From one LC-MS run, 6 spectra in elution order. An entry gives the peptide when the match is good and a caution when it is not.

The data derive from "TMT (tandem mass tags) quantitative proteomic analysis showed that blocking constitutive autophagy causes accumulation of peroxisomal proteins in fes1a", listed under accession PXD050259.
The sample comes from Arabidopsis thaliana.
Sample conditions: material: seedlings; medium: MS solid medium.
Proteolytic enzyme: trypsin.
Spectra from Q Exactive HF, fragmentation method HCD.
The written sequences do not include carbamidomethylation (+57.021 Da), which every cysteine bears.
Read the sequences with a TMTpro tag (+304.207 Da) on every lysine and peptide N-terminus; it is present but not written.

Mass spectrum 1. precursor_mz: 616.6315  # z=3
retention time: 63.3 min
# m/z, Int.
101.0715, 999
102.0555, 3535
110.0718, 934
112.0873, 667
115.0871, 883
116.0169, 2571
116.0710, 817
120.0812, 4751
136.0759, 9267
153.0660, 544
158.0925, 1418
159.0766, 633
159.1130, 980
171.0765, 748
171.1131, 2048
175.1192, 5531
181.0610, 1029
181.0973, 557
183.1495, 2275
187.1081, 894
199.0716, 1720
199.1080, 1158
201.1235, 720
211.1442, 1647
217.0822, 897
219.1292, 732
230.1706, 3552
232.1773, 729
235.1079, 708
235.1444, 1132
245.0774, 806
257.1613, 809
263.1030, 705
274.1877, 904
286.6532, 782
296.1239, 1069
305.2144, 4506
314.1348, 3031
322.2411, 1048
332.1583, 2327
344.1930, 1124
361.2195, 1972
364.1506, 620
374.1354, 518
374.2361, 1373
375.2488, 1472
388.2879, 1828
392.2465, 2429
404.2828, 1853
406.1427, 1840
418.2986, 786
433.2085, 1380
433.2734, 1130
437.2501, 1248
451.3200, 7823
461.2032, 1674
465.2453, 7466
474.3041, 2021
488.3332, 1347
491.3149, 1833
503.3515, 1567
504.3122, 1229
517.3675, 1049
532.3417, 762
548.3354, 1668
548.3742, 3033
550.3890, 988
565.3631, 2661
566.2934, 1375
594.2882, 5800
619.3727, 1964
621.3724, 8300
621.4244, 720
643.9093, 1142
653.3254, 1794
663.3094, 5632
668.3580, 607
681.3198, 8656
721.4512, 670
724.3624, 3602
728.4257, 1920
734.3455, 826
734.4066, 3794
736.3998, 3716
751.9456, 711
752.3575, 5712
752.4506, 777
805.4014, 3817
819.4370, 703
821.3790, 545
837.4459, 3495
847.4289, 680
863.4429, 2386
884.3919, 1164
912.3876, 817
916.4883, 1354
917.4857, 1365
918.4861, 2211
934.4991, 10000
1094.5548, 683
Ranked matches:
- CESACPTDFLSVR with an M+2 precursor - 0.99
Elemental formula: C71[13C]7H125N19[15N]2O26S2 | Matched intensity: 57% | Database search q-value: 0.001 | Residues whose order the peaks leave open: none
Fragment matches:
- imm. E, 102.06
- imm. R-NH3, 112.09
- imm. F, 120.08
- y1-NH3, 158.09
- internal-SA, 159.08
- internal-SV-CO, 159.11
- internal-PT-CO, 171.11
- y1, 175.12
- internal-PT-H2O, 181.10
- internal-SV, 187.11
- internal-ES-H2O, 199.07
- internal-PT, 199.11
- internal-LS, 201.12
- internal-ES, 217.08
- internal-DF-CO, 235.11
- y2-NH3, 257.16
- internal-DF, 263.10
- y2, 274.19
- internal-PTD-H2O, 296.12
- tag ion, 305.21
- internal-PTD, 314.13
- y3-NH3, 344.19
- y3, 361.22
- internal-TDF, 364.15
- a1, 437.25
- internal-PTDF, 461.20
- b1, 465.25
- y4, 474.30
- a2, 566.29
- b2, 594.29
- y5, 621.37
- a3, 653.33
- b3-H2O, 663.31
- b3, 681.32
- a4, 724.36
- b4-H2O, 734.35
- y6, 736.40
- b4, 752.36
- y7-H2O, 819.44
- y7, 837.45
- a5, 884.39
- b5, 912.39
- y8-H2O, 916.49
- y8-H2O iso1, 917.49
- y8-H2O iso2, 918.49
- y8, 934.50

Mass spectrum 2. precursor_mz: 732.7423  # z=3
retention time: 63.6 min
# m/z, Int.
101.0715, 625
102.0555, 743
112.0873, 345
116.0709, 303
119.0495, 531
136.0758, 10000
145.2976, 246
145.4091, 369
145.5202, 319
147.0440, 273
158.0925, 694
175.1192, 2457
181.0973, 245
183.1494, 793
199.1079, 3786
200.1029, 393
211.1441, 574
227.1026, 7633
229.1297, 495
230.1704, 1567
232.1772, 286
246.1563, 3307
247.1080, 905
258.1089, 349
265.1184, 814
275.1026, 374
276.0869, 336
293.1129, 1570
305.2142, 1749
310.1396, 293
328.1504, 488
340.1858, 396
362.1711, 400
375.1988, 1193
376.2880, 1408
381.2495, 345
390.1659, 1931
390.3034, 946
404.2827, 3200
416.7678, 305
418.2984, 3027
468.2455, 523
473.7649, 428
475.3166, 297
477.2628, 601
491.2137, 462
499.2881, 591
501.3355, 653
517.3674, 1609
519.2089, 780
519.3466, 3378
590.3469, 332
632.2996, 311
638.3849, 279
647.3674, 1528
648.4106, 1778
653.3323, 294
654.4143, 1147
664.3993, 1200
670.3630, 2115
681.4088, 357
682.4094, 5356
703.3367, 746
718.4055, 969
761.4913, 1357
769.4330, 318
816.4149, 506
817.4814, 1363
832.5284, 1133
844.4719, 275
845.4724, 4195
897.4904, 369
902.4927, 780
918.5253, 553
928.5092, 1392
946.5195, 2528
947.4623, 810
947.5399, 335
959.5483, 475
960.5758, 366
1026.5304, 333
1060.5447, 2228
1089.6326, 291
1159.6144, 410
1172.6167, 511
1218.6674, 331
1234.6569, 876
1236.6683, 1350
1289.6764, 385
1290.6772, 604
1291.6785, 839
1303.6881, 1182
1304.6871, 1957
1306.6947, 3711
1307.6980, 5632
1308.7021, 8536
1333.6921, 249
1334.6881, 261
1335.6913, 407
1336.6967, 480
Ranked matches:
- GDLGAQIPLEQVPAAQQR with an M+1 precursor - 0.90
Elemental formula: C89[13C]7H160N26[15N]2O30 | Matched intensity: 12% | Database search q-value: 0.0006 | Residues whose order the peaks leave open: G1-D2, Q6-I7, P8-L9, P13-Q17
Fragment matches:
- imm. Q, 101.07
- imm. E, 102.06
- imm. R-NH3, 112.09
- y1-NH3, 158.09
- y1, 175.12
- tag ion, 305.21
- b2, 477.26
- b3, 590.35
- b4, 647.37
- y6-NH3, 653.33
- y6, 670.36
- b5, 718.41
- y7, 769.43
- y8, 897.49
- b7, 959.55
- y9, 1026.53
- y11-H2O, 1218.67
- y11, 1236.67

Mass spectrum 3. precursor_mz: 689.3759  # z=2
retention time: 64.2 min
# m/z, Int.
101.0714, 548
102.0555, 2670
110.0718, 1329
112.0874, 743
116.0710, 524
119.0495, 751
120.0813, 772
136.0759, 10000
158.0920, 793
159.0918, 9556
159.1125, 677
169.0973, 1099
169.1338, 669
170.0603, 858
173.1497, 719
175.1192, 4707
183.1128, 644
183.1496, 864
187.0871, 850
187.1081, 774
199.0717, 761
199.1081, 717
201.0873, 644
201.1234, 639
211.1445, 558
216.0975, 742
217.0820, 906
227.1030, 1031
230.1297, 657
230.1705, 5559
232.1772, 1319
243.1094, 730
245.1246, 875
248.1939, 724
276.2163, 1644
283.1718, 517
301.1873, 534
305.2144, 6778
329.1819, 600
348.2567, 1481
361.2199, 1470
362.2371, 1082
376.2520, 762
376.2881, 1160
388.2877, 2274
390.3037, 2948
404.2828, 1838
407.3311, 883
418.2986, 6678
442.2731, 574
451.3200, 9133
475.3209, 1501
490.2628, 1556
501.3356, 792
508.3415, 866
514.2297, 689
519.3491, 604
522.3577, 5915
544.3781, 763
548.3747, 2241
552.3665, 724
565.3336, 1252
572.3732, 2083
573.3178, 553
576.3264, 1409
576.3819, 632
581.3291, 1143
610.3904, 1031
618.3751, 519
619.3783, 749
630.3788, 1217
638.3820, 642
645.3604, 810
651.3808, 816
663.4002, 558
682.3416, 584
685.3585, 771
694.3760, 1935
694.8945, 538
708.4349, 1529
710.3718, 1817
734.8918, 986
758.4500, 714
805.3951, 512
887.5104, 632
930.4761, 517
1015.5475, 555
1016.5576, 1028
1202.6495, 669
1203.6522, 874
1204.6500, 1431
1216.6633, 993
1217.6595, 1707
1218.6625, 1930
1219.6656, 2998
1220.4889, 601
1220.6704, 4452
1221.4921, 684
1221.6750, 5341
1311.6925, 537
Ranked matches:
- GPLWEEVSR with an M+1 precursor - 0.70
- another sequence or form - 0.30
Fragment matches:
- imm. E, 102.06
- imm. R-NH3, 112.09
- y1-NH3, 158.09
- imm. W, 159.09
- y1, 175.12
- y2-NH3, 245.12
- tag ion, 305.21
- y3, 361.22
- b1, 362.24
- y4, 490.26
- a3, 544.38
- b3, 572.37
- b4, 758.45
- y6, 805.40
- b8, 1202.65
- b8 iso1, 1203.65

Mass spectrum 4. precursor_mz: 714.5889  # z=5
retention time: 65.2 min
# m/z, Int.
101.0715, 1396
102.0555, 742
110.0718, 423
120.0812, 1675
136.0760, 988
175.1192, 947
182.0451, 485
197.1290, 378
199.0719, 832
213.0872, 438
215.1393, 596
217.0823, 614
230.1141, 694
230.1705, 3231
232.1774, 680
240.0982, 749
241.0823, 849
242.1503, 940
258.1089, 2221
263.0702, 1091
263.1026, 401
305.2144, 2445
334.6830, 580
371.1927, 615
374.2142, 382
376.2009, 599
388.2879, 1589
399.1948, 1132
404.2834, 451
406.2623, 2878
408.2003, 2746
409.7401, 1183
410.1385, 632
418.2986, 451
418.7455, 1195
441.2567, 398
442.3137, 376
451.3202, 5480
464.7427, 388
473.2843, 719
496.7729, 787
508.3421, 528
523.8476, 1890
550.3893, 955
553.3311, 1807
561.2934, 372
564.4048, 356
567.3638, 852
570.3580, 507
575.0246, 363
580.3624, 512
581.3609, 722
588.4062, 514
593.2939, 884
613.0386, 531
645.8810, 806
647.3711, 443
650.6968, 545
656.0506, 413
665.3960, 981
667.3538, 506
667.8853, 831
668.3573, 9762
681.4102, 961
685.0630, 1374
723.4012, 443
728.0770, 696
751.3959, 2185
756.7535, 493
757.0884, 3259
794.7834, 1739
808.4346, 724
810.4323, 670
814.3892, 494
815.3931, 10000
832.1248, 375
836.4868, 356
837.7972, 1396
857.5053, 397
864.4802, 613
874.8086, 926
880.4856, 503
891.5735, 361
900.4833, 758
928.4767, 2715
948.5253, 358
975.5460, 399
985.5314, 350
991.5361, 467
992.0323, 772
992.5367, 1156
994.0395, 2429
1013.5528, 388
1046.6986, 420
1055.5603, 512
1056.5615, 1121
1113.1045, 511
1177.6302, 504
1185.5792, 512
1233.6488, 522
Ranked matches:
- TFDM[Oxidation]IQEISESENKEDYKK with an M+2 precursor - 0.95
Elemental formula: C132[13C]28H256N28[15N]8O51S | Matched intensity: 61% | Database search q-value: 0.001 | Residues whose order the peaks leave open: none
Fragment matches:
- imm. Q, 101.07
- imm. E, 102.06
- imm. F, 120.08
- imm. Y, 136.08
- internal-SE-H2O, 199.07
- internal-SE, 217.08
- internal-QE-CO, 230.11
- internal-QE-H2O, 240.10
- internal-IQ, 242.15
- internal-QE, 258.11
- internal-DM[Oxidation], 263.07
- internal-FD, 263.10
- tag ion, 305.21
- internal-IQE, 371.19
- b1, 406.26
- internal-FDM[Oxidation], 410.14
- y2²⁺, 442.31
- y1, 451.32
- y3²⁺, 523.85
- b2, 553.33
- y6³⁺, 575.02
- y4²⁺, 581.36
- y7³⁺, 613.04
- y5²⁺, 645.88
- y8³⁺, 656.05
- b3, 668.36
- y9³⁺, 685.06
- y10³⁺, 728.08
- b4-CH4SO, 751.40
- y11³⁺, 757.09
- y12³⁺, 794.78
- b4, 815.39
- y13³⁺, 837.80
- b5-CH4SO, 864.48
- y14³⁺, 880.49
- a5, 900.48
- b5, 928.48
- b6-CH4SO, 992.54
- b7, 1185.58

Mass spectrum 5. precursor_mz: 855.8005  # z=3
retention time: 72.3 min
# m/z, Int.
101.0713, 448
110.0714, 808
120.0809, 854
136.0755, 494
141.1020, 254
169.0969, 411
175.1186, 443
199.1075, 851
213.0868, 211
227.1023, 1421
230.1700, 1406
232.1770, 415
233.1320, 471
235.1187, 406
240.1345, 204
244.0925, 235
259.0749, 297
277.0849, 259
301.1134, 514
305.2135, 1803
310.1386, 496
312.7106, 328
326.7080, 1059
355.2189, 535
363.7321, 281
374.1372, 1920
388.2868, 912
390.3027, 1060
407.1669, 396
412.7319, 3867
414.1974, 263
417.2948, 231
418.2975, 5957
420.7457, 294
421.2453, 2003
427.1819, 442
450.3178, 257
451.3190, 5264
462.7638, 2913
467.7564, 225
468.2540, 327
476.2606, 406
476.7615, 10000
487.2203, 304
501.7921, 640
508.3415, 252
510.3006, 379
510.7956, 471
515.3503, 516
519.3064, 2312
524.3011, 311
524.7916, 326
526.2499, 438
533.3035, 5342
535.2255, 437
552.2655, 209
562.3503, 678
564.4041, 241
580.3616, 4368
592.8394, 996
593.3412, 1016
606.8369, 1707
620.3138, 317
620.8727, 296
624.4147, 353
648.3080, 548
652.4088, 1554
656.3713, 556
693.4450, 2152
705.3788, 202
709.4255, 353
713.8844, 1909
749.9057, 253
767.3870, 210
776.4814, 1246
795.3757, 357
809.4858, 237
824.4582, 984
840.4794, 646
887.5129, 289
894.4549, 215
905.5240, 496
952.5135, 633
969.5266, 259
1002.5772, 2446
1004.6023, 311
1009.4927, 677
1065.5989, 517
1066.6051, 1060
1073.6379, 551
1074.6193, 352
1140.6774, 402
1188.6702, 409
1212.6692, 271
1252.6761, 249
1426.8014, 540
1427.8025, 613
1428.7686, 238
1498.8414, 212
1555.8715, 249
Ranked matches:
- LPHGDQLFVDAPEM[Oxidation]IEK with an M+2 precursor - 0.99
Elemental formula: C103[13C]14H185N23[15N]4O34S | Matched intensity: 75% | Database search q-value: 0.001 | Residues whose order the peaks leave open: A11-P12
Fragment matches:
- imm. Q, 101.07
- imm. H, 110.07
- imm. F, 120.08
- internal-AP-CO, 141.10
- internal-AP, 169.10
- internal-PE-CO, 199.11
- internal-PE, 227.10
- internal-PH, 235.12
- internal-DQ, 244.09
- internal-EM[Oxidation]-H2O, 259.07
- internal-EM[Oxidation], 277.08
- internal-GDQ, 301.11
- tag ion, 305.21
- b3²⁺, 326.71
- b4²⁺, 355.22
- internal-PEM[Oxidation], 374.14
- a1, 390.30
- internal-PHGD, 407.17
- b5²⁺, 412.73
- internal-GDQL, 414.20
- b1, 418.30
- y4²⁺, 420.75
- y4²⁺ iso1, 421.25
- y1, 451.32
- b6-H2O²⁺, 467.76
- b6-H2O²⁺ iso1, 468.25
- y5-H2O²⁺, 476.26
- b6²⁺, 476.76
- internal-PEM[Oxidation]I, 487.22
- b2, 515.35
- b7-H2O²⁺, 524.30
- b7-NH3²⁺, 524.79
- b7²⁺, 533.30
- internal-PHGDQ, 535.23
- y2-H2O, 562.35
- y2, 580.36
- b8²⁺, 606.84
- a3, 624.41
- internal-PHGDQL, 648.31
- b3, 652.41
- b9²⁺, 656.37
- y3, 693.45
- b4, 709.43
- b10²⁺, 713.88
- y4-CH4SO, 776.48
- b5, 824.46
- y4, 840.48
- y5-CH4SO, 905.52
- b6, 952.51
- y5, 969.53
- y6-CH4SO, 1002.58
- b7, 1065.60
- b7 iso1, 1066.61
- b8, 1212.67

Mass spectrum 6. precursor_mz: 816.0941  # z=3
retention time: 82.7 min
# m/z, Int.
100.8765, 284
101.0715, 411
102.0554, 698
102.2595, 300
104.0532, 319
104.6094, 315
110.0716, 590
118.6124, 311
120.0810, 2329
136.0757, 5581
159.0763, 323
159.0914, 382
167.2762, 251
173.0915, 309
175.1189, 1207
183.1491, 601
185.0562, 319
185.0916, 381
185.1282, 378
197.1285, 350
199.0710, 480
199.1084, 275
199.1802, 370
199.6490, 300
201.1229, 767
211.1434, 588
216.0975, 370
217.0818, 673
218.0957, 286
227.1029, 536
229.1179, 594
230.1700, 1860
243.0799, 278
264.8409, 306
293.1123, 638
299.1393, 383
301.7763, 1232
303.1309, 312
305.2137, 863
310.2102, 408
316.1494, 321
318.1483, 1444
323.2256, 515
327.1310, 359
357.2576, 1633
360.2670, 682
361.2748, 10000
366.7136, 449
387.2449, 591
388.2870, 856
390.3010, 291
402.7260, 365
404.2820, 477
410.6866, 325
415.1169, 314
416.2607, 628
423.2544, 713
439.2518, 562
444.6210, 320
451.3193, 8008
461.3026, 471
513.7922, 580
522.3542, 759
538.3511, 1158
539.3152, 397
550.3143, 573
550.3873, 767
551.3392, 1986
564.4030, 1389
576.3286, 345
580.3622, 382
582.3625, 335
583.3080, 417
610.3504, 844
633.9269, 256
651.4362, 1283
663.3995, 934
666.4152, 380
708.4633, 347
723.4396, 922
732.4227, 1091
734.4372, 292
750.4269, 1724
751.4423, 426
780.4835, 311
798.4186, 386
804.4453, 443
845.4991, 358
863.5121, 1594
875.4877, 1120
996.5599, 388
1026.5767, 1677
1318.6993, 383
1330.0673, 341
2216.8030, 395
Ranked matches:
- STGISLYYEMTDESLK with an M+1 precursor - 0.99
Elemental formula: C96[13C]14H175N19[15N]4O36S | Matched intensity: 34% | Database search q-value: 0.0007 | Residues whose order the peaks leave open: S1-G3, Y8-M10, T11-D12
Fragment matches:
- imm. E, 102.06
- imm. M, 104.05
- imm. Y, 136.08
- tag ion, 305.21
- y5-H2O²⁺, 439.25
- y1, 451.32
- b3, 550.31
- y2, 564.40
- y3, 651.44
- b4, 663.40
- b5-H2O, 732.42
- b5, 750.43
- y4, 780.48
- b6-H2O, 845.50
- b6, 863.51
- y6, 996.56
- b7, 1026.58